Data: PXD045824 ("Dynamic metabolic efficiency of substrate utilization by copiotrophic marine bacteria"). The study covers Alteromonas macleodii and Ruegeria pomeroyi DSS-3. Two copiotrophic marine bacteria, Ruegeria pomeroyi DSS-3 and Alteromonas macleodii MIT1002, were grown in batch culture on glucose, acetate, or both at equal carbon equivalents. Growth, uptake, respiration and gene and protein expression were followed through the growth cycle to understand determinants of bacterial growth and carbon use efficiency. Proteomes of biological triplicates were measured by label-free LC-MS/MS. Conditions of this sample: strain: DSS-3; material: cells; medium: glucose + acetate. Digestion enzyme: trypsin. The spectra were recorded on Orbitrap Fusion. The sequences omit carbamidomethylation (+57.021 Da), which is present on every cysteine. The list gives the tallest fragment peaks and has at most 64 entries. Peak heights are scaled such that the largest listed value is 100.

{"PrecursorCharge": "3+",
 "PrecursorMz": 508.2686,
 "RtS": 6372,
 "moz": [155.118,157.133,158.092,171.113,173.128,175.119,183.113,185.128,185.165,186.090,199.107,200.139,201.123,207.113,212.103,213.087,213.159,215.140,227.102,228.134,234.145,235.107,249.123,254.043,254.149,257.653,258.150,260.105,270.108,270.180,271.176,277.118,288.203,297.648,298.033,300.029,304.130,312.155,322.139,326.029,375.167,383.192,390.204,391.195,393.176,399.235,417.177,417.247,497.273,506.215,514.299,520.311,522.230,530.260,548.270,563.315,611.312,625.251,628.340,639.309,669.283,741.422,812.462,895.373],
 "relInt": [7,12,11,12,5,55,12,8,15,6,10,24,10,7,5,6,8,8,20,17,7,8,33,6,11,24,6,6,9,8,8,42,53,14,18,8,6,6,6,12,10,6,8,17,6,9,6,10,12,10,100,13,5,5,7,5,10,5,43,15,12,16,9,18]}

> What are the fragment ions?
514.299 y4; 175.119 y1; 288.203 y2; 628.340 y5; 277.118 b2; 249.123 a2; 257.653 y4²⁺; 200.139 int(LN-CO); 227.102 int(PE); 228.134 int(LN); 741.422 y6; 183.113 int(LS-H2O); 497.273 y4-NH3; 157.133 int(AL-CO); 158.092 y1-NH3; 611.312 y5-NH3; 201.123 int(LS); 417.247 y3; 199.107 int(PE-CO); 812.462 y7; 399.235 y3-H2O; 235.107 int(AY); 390.204 b3; 185.128 int(AL); 271.176 y2-NH3; 207.113 int(AY-CO); 548.270 b5; 304.130 int(SAY-H2O); 322.139 int(SAY); 393.176 int(SAYA); 530.260 b5-H2O; 173.128 int(LS-CO); 212.103 int(NP)

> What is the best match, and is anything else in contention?
FELSAYALNPEIR (almost certain)

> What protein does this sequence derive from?
Argininosuccinate synthase (argG, Q5LWG3, Ruegeria pomeroyi), residues 131 to 143.

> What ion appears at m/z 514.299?
For m/z 514.299, the assignment is y4: the last 4 residues (PEIR), charge 1+.